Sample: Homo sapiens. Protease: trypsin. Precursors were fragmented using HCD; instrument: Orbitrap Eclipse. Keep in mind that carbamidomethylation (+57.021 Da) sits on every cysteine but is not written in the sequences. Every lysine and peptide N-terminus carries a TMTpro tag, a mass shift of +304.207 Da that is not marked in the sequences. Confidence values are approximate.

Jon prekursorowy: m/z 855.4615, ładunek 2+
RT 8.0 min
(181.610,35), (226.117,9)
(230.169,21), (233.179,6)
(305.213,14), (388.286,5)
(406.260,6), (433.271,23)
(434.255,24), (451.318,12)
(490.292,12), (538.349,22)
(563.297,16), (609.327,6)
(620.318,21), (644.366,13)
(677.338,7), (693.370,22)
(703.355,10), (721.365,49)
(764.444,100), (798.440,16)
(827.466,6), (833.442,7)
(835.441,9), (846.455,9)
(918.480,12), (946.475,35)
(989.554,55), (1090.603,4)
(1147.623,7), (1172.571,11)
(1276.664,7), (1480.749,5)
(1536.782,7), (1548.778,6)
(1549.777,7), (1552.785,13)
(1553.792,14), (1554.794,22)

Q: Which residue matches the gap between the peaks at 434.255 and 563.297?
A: The gap comes to 129.042. The residue that fits is glutamate (E), residue mass 129.043.

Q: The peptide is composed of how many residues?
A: 10 amino acid residues.

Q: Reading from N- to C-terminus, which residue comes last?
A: K (lysine).

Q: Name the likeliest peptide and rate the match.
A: EEGTPQPESK, firm

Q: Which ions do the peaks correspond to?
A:
ion	m/z
y4	764.44
y6	989.55
b4	721.37
b6	946.48
b1	434.26
y2	538.35
a4	693.37
b3	620.32
b2	563.30
whole tag	305.21
y1	451.32
a6	918.48
b8	1172.57
b4-18	703.36
parent-18^2+	846.46
internal-PQ	226.12
y9	1276.66
y8	1147.62
a1	406.26
y7	1090.60